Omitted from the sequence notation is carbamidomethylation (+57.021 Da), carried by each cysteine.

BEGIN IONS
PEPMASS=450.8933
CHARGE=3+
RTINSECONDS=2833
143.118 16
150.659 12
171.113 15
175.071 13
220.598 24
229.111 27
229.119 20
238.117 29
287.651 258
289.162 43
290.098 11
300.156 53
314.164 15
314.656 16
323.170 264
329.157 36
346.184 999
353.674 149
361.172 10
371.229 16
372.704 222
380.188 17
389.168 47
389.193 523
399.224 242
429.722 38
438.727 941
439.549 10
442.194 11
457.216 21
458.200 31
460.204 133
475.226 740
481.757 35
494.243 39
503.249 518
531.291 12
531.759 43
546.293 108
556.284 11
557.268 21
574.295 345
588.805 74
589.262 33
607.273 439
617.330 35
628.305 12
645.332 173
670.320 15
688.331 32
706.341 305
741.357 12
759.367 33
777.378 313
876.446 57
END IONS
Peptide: SSDVAFVAVEGNR
Confidence: 99%
Chemical formula: C57H91N17O21 | Explained intensity: 67% | Cleavages seen: 10 of 12 | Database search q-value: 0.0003 | Residues whose order the peaks leave open: N12-R13
What each peak is: 143.118 (internal VA-CO), 171.113 (internal VA), 175.071 (b_2), 229.111 (y_4-H2O++), 229.119 (internal VE), 238.117 (y_4++), 287.651 (y_5++), 289.162 (y_2), 290.098 (b_3), 300.156 (internal AVE), 314.164 (y_6-H2O++), 314.656 (y_6-NH3++), 323.170 (y_6++), 329.157 (y_3-NH3), 346.184 (y_3), 361.172 (a_4), 372.704 (y_7++), 389.168 (b_4), 399.224 (internal VAVE), 442.194 (b_5-H2O), 457.216 (y_4-H2O), 458.200 (y_4-NH3), 460.204 (b_5), 475.226 (y_4), 481.757 (y_9++), 531.291 (y_10++), 556.284 (y_5-H2O), 557.268 (y_5-NH3), 574.295 (y_5), 588.805 (y_11++), 589.262 (b_6-H2O), 607.273 (b_6), 628.305 (y_6-NH3), 645.332 (y_6), 688.331 (b_7-H2O), 706.341 (b_7), 759.367 (b_8-H2O), 777.378 (b_8), 876.446 (b_9)

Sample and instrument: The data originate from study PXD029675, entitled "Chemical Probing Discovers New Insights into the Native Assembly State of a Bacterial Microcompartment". Material from Salmonella enterica subsp. enterica serovar Typhimurium str. LT2 was analysed. Proteins were cut into peptides with trypsin. Precursors were fragmented using CID; instrument: Orbitrap Fusion Lumos.